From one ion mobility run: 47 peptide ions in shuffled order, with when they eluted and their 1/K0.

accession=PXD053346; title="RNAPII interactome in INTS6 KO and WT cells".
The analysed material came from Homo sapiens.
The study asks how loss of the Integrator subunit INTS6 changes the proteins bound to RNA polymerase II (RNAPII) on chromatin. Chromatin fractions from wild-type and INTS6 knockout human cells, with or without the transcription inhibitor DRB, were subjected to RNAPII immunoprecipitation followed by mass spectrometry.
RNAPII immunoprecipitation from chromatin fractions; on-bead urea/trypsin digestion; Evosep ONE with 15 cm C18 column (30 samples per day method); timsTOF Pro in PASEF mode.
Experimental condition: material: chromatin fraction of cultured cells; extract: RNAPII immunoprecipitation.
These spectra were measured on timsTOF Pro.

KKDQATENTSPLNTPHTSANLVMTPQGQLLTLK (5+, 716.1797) RT 27.4 min; 1/K0 = 0.959
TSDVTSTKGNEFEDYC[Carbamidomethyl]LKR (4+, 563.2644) RT 17.1 min; 1/K0 = 0.835
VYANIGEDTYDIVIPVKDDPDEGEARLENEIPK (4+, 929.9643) RT 33.3 min; 1/K0 = 1.091
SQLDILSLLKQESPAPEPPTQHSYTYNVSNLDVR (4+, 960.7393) RT 38.5 min; 1/K0 = 0.956
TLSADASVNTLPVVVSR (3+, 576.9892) RT 29.0 min; 1/K0 = 0.873
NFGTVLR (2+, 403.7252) RT 18.7 min; 1/K0 = 0.750
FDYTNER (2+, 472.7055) RT 12.3 min; 1/K0 = 0.798
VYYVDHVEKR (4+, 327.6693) RT 10.6 min; 1/K0 = 0.646
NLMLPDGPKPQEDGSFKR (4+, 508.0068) RT 19.9 min; 1/K0 = 0.778
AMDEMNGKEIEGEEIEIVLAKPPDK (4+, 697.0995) RT 30.3 min; 1/K0 = 0.927
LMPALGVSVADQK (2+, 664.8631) RT 26.4 min; 1/K0 = 0.964
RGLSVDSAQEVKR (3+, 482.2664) RT 10.3 min; 1/K0 = 0.778
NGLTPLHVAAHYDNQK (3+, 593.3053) RT 16.6 min; 1/K0 = 0.864
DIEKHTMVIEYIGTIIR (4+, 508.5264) RT 36.4 min; 1/K0 = 0.786
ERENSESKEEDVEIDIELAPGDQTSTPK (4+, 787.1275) RT 23.9 min; 1/K0 = 0.964
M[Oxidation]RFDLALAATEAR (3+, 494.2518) RT 25.1 min; 1/K0 = 0.800
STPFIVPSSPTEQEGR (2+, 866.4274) RT 24.9 min; 1/K0 = 1.027
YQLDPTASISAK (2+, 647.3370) RT 21.5 min; 1/K0 = 0.945
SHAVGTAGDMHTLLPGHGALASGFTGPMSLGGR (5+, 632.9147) RT 29.4 min; 1/K0 = 0.952
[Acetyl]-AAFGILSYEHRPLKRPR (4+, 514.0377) RT 24.0 min; 1/K0 = 0.752
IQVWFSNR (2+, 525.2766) RT 26.7 min; 1/K0 = 0.860
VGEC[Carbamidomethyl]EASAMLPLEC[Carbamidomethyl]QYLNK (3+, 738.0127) RT 32.6 min; 1/K0 = 0.980
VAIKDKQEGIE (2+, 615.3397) RT 9.9 min; 1/K0 = 0.915
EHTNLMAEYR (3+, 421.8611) RT 14.7 min; 1/K0 = 0.715
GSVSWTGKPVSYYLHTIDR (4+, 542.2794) RT 29.1 min; 1/K0 = 0.832
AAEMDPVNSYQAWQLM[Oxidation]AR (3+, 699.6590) RT 30.2 min; 1/K0 = 0.917
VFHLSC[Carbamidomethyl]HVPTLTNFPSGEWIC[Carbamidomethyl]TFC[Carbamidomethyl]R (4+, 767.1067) RT 37.9 min; 1/K0 = 0.876
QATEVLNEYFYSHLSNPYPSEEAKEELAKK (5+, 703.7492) RT 29.6 min; 1/K0 = 0.928
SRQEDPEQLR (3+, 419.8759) RT 8.4 min; 1/K0 = 0.712
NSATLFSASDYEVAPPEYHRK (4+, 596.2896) RT 24.1 min; 1/K0 = 0.835
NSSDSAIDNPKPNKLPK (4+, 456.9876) RT 10.5 min; 1/K0 = 0.764
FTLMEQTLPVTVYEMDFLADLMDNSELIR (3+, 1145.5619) RT 43.0 min; 1/K0 = 1.224
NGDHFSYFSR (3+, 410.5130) RT 17.5 min; 1/K0 = 0.738
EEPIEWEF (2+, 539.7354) RT 39.9 min; 1/K0 = 0.821
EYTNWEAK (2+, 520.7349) RT 14.7 min; 1/K0 = 0.837
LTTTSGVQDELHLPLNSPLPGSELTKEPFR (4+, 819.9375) RT 34.4 min; 1/K0 = 0.955
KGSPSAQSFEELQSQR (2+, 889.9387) RT 16.6 min; 1/K0 = 1.046
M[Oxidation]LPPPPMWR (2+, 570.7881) RT 26.9 min; 1/K0 = 0.859
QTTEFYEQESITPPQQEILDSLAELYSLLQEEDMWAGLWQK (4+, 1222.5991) RT 43.0 min; 1/K0 = 1.184
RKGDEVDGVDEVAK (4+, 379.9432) RT 9.9 min; 1/K0 = 0.728
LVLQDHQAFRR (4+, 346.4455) RT 13.5 min; 1/K0 = 0.670
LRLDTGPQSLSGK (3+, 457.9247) RT 17.1 min; 1/K0 = 0.725
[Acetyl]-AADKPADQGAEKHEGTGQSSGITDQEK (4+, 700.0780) RT 8.9 min; 1/K0 = 0.878
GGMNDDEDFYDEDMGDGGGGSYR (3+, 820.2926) RT 23.9 min; 1/K0 = 0.974
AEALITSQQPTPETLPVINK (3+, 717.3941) RT 29.6 min; 1/K0 = 0.863
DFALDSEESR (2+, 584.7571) RT 19.0 min; 1/K0 = 0.870
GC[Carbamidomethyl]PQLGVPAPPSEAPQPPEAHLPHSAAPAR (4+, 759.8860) RT 22.8 min; 1/K0 = 0.947